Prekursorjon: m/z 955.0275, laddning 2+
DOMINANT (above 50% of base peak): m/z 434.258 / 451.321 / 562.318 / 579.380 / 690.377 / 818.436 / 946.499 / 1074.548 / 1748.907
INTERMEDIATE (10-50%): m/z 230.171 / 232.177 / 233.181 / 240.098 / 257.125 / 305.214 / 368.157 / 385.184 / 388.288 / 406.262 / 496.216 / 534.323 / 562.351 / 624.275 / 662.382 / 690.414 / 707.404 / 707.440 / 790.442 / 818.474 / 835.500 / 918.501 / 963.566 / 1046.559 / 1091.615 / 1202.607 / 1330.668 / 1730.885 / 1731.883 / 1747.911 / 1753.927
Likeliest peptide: [TMTpro]-EQQQQQQQQK[TMTpro]
Match confidence: 99%
Chemical formula: C67[13C]14H135N21[15N]4O27; Monoisotopic mass: 1908.0310 Da; Error: +4.9 ppm; Bond coverage: 9 of 9; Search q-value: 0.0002; Source protein: ATP-binding cassette sub-family F member 1 (Abcf1, Q6P542); Protein positions: 63-72; Taxon: Mus musculus; Measured neutral mass: 1908.040 Da
Marked peaks:
257.13,internal-QQ
305.21,intact tag
385.18,internal-QQQ
406.26,a1
434.26,b1
451.32,y1
534.32,a2
562.32,b2
562.35,y2-NH3
579.38,y2
662.38,a3
690.38,b3
690.41,y3-NH3
707.44,y3
790.44,a4
818.44,b4
818.47,y4-NH3
835.50,y4
918.50,a5
946.50,b5
963.57,y5
1046.56,a6
1074.55,b6
1091.62,y6
1202.61,b7
1330.67,b8

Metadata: In terms of species, the sample is from Mus musculus. Sample details: run type: fraction series; material: liver; fraction: 22. Digested with trypsin. Instrument and fragmentation method: Orbitrap Exploris 480, HCD.